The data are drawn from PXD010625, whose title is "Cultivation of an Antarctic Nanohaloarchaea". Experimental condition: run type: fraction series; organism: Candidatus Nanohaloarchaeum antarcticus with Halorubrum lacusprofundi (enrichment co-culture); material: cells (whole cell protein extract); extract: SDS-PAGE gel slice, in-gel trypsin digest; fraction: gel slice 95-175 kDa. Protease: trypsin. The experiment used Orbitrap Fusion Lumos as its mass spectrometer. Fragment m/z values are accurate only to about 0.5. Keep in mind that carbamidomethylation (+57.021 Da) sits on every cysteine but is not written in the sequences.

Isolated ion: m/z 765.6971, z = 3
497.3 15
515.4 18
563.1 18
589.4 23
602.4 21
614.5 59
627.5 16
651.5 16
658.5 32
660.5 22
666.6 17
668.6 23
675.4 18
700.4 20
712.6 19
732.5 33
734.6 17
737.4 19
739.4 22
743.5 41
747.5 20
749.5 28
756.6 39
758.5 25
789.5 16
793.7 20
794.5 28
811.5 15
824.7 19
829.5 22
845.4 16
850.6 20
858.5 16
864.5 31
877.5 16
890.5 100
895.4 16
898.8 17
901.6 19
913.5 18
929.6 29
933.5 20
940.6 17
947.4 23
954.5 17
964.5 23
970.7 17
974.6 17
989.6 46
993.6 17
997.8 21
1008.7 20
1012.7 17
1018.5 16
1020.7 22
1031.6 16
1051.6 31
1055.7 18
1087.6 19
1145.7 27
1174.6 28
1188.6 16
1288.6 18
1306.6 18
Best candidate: GQQEAGEEYEGGAVFEPITGVK
ID confidence: 90%
Lower-ranked matches: -
Modified residues: none
Molecular formula: C100H151N25O37
Precursor mass error: -0.3 ppm
Intensity explained: 26%
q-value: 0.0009
Stretches of unproven order: G1-Q2, Q3-E7, Y9-E10, G11-A13, P17-K22
Marked peaks: y_8 = 890.5 | y_6 = 614.5 | y_9 = 989.6 | y_7 = 743.5 | y_12 = 1174.6 | a_9 = 964.5 | b_8 = 829.5 | b_7 = 700.4 | b_13 = 1306.6 | y_20++ = 1055.7 | b_5-NH3 = 497.3